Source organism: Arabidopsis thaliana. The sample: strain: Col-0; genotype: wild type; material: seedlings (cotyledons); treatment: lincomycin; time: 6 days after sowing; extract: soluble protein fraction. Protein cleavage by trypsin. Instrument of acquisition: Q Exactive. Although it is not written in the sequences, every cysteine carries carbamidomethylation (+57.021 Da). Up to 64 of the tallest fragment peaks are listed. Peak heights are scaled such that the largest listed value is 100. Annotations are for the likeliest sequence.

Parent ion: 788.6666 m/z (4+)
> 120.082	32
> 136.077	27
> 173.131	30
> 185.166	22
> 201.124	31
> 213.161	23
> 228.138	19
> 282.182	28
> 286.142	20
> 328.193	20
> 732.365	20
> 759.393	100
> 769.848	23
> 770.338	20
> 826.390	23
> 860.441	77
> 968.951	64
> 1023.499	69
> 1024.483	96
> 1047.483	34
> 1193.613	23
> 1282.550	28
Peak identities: imm. Y = 136.077; a2+ = 185.166; y2-NH3+ = 201.124; b2+ = 213.161; internal TPS = 286.142; y7+ = 759.393; y8+ = 860.441; y9+ = 1023.499; y11+ = 1193.613
Proposed peptide: IVDLATLTGACVIALGTSMAGIYTPSDELAK
Conf.: 0.60